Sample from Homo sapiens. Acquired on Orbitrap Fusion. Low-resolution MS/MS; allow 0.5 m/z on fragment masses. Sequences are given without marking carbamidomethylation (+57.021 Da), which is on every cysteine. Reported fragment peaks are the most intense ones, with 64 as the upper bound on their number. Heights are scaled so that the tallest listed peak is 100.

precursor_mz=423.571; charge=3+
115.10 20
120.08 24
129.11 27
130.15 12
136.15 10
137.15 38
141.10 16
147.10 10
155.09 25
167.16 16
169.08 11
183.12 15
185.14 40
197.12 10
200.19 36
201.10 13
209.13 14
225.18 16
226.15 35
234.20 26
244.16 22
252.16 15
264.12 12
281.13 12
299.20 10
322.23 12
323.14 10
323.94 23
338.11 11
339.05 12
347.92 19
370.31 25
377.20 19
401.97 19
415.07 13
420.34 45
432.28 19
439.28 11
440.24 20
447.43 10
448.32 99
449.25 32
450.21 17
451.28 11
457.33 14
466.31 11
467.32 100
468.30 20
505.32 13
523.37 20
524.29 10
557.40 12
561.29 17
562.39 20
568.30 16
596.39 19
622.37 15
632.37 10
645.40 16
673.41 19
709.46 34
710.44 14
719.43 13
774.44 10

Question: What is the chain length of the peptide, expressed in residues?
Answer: Peptide length = 11 residues.

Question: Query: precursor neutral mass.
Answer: The calculation (m/z − 1.00728) × 3 returns 1267.691 Da.

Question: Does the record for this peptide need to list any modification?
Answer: Yes, it is modified: a heavy SILAC label on R1 and a heavy SILAC label on R11.

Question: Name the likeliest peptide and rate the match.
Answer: R(+10)PLAPQEPANR(+10)
Confidence: 0.99
Other possibilities: nothing close

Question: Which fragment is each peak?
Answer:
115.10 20 none
120.08 24 none
129.11 27 none
130.15 12 none
136.15 10 none
137.15 38 none
141.10 16 none
147.10 10 none
155.09 25 none
167.16 16 y1-H2O
169.08 11 none
183.12 15 none
185.14 40 y1
197.12 10 none
200.19 36 none
201.10 13 none
209.13 14 none
225.18 16 none
226.15 35 none
234.20 26 none
244.16 22 none
252.16 15 none
264.12 12 none
281.13 12 none
299.20 10 y2
322.23 12 none
323.14 10 none
323.94 23 none
338.11 11 none
339.05 12 none
347.92 19 none
370.31 25 y3
377.20 19 b3
401.97 19 b7^2
415.07 13 none
420.34 45 a4
432.28 19 none
439.28 11 none
440.24 20 none
447.43 10 none
448.32 99 b4
449.25 32 b4 M+1
450.21 17 none
451.28 11 none
457.33 14 none
466.31 11 none
467.32 100 y4
468.30 20 y4 M+1
505.32 13 none
523.37 20 none
524.29 10 none
557.40 12 none
561.29 17 none
562.39 20 none
568.30 16 none
596.39 19 y5
622.37 15 none
632.37 10 none
645.40 16 none
673.41 19 b6
709.46 34 none
710.44 14 none
719.43 13 none
774.44 10 none